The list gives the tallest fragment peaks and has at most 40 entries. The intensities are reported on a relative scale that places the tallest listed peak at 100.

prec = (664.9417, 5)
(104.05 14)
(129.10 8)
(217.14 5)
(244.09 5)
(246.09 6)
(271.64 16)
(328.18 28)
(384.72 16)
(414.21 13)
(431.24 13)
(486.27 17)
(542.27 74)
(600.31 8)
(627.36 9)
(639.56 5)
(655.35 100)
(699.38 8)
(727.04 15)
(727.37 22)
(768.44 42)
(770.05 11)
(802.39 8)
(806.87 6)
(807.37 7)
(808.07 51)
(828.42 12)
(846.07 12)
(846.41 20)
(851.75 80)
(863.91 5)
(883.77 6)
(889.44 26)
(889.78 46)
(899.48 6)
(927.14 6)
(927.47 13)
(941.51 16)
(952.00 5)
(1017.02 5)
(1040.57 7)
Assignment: RGEAQLLMNEFESAKGDFEKVLEVNPQNK
Posterior probability: 99%
Also possible: -
Mass error: +6.4 ppm
Share of listed intensity explained: 88%
Protein's organism: Homo sapiens
Order not fixed by the main ion series: R1-A4, F11-E12, S13-K20, P26-K29
Annotated peaks:
486.27 → y(4)
600.31 → y(5)
699.38 → y(6)
828.42 → y(7)
941.51 → y(8)
1040.57 → y(9)
952.00 → y(17)^2+
727.04 → y(19)^3+
770.05 → y(20)^3+
808.07 → y(21)^3+
851.75 → y(22)^3+
889.44 → y(23)^3+
927.14 → y(24)^3+
414.21 → b(4)
542.27 → b(5)
271.64 → b(5)^2+
655.35 → b(6)
328.18 → b(6)^2+
768.44 → b(7)
384.72 → b(7)^2+
899.48 → b(8)
129.10 → y(1)-H2O
627.36 → a(6)
244.09 → internal-NE
246.09 → internal-MN
104.05 → imm. M
727.37 → y(19)^3+ 13C
889.78 → y(23)^3+ 13C
927.47 → y(24)^3+ 13C

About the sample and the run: The sample was taken from Homo sapiens. Sample details: clinical group: histologically normal; time: fetal; material: ovary; extract: basic reversed-phase peptide fractionation; method: basic reversed-phase fractionation, LTQ Orbitrap Velos; fraction: 18. Proteins were digested with trypsin. These are HCD spectra.